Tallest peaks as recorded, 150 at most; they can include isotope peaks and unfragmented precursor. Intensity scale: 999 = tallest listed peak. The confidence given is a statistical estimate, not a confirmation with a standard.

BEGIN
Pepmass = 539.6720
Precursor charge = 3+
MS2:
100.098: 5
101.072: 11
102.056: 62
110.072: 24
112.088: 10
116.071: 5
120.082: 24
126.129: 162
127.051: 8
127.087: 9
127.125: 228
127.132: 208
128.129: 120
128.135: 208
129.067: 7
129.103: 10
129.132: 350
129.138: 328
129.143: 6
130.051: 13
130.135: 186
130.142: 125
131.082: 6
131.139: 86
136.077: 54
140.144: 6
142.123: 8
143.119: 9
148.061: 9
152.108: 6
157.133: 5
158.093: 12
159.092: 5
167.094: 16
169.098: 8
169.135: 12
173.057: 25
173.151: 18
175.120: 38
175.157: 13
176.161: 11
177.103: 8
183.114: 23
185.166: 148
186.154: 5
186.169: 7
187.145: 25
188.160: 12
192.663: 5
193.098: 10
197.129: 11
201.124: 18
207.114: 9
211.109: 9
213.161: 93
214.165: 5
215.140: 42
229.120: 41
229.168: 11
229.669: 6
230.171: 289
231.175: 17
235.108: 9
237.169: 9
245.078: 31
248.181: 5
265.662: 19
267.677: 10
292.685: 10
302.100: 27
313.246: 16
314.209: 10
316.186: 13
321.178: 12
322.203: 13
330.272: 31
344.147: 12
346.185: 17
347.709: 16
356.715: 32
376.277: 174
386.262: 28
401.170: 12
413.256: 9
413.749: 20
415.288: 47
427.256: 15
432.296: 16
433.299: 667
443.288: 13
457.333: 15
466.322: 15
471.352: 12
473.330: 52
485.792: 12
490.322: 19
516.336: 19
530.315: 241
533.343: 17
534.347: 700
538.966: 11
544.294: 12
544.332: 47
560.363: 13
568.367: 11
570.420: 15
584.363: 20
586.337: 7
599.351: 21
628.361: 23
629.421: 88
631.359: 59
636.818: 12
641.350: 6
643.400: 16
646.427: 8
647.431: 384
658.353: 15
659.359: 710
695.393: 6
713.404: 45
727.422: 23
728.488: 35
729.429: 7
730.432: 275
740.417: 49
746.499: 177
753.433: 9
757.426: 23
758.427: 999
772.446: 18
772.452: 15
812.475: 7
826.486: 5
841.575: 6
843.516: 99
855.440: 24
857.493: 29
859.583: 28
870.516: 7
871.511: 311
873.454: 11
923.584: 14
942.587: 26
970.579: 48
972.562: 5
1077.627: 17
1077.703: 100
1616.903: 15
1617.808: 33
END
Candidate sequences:
  K(+229.16)GDEVIVLTGK(+229.16) 0.98
Mods: a TMT 6/10/11-plex tag on K1 and a TMT 6/10/11-plex tag on K11; Calculated mass: 1615.9915 Da; Precursor error: +1.7 ppm; Bond coverage: 9 of 10; From protein: Large ribosomal subunit protein uL24 (rplX, Q0K630); Location: 6-16; Taxon: Cupriavidus necator; Neutral mass: 1615.994 Da
What each peak is: imm E at 102.056; tag reporter at 126.129; tag reporter at 127.125; tag reporter at 127.132; tag reporter at 128.129; tag reporter at 128.135; tag reporter at 129.132; tag reporter at 129.138; tag reporter at 129.143; tag reporter at 130.135; tag reporter at 130.142; tag reporter at 131.139; internal GD at 173.057; internal VI-CO at 185.166; internal VI-CO+i at 186.169; internal LT-CO at 187.145; internal LT-H2O at 197.129; internal EV-CO at 201.124; internal EV-H2O at 211.109; internal VI at 213.161; internal VI+i at 214.165; internal LT at 215.140; internal EV at 229.120; tag ion at 230.171; tag ion+i at 231.175; internal DE at 245.078; b3^2 at 265.662; y3^2 at 267.677; internal GDE at 302.100; internal VLT at 314.209; b4-H2O^2 at 321.178; a1 at 330.272; internal DEV at 344.147; y1 at 376.277; internal GDEV at 401.170; b2 at 415.288; b6-H2O^2 at 427.256; y2 at 433.299; b7^2 at 485.792; y3-H2O at 516.336; b3 at 530.315; y3 at 534.347; y4-H2O at 629.421; a4 at 631.359; b4-H2O at 641.350; y4 at 647.431; b4 at 659.359; y5-H2O at 728.488; a5 at 730.432; b5-H2O at 740.417; y5 at 746.499; b5 at 758.427; y6-H2O at 841.575; a6 at 843.516; y6 at 859.583; b6 at 871.511; a7 at 942.587; b7 at 970.579

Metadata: The origin of the sample is Cupriavidus necator H16. Conditions of this sample: strain: H16; material: cells. Digestion was done with trypsin. Acquisition instrument: Q Exactive. The software merged each recognised isotope cluster into one peak at charge 1.